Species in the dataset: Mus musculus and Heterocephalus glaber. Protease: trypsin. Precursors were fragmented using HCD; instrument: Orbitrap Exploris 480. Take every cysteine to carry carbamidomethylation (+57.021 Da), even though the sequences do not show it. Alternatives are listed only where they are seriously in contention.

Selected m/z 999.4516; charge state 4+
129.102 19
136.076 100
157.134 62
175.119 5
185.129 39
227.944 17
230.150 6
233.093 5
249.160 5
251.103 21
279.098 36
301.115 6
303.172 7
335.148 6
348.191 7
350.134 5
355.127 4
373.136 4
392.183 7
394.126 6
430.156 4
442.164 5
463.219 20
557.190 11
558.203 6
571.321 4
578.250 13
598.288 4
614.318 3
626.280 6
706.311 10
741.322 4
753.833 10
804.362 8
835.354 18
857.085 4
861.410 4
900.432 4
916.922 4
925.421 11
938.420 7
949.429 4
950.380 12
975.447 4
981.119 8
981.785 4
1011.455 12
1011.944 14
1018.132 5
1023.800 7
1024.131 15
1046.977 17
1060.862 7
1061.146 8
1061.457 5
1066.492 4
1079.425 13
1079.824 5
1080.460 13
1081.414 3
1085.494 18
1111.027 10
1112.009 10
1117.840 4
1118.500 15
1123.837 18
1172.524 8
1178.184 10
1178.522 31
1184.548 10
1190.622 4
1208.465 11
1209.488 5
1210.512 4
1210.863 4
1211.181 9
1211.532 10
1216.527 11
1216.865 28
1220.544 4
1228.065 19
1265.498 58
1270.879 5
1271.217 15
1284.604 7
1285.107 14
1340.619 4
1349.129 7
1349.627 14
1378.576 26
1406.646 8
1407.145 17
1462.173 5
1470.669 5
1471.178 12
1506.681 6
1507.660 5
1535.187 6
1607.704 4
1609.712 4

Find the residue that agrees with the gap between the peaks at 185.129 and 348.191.
Observed 163.062, residue mass 163.063, matched to tyrosine (Y).

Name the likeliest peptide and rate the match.
  ALYDYDGQEQDELSFKAGDELTKLGEEDEQGWCR 90%

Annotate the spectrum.
y1 +R 175.119, y2 +C 335.148, y4 +GW 578.250, y5 +Q 706.311, y6 +E 835.354, y7 +D 950.380, y8 +E 1079.425, y9 +E 1208.465, y10 +G 1265.498, y11 +L 1378.576, y12 +K 1506.681, y12(2+) 753.833, y13 +T 1607.704, y13(2+) 804.362, y15(2+) +EL 925.421, y17(2+) +GD 1011.455, y18(2+) +A 1046.977, y19(2+) +K 1111.027, y20(2+) +F 1184.548, y21(2+) +S 1228.065, y22(2+) +L 1284.604, y23(2+) +E 1349.129, y24(2+) +D 1406.646, y25(2+) +Q 1470.669, y26(2+) +E 1535.187, y26(3+) 1023.800, y27(3+) +Q 1066.492, y28(3+) +G 1085.494, y29(3+) +D 1123.837, y30(3+) +Y 1178.184, y31(3+) +D 1216.527, y32(3+) +Y 1270.879, b2 +AL 185.129, b3 +Y 348.191, b4 +D 463.219, b5 +Y 626.280, b6 +D 741.322, y15-NH3(2+) 916.922, y23-NH3(2+) 1340.619, y25-NH3(2+) 1462.173, a2 157.134, a5 598.288, internal TK 230.150, internal YD-CO 251.103, internal YD 279.098, internal DGQ 301.115, internal EQD-H2O 355.127, internal EQD 373.136, internal LYD 392.183, internal DYD 394.126, internal DGQE 430.156, internal YDY 442.164, internal YDYD 557.190, imm(Y) 136.076, y26(3+) isotope 1024.131, y30(3+) isotope 1178.522, y31(3+) isotope 1216.865, y32(3+) isotope 1271.217, y22(2+) isotope 1285.107, y23(2+) isotope 1349.627, y24(2+) isotope 1407.145, y25(2+) isotope 1471.178

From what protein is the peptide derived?
Protein kinase C and casein kinase substrate in neurons protein 1 (Pacsin1, Q61644, Mus musculus), residues 389 to 422; number of other genes with the same peptide: 1.

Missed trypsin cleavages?
2; cleavage was missed after K16 and K23.

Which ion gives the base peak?
The identity of the m/z 136.076 peak is imm(Y): the immonium ion of tyrosine.

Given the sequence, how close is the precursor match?
The computed m/z is 999.4444; the error is therefore +7.2 ppm.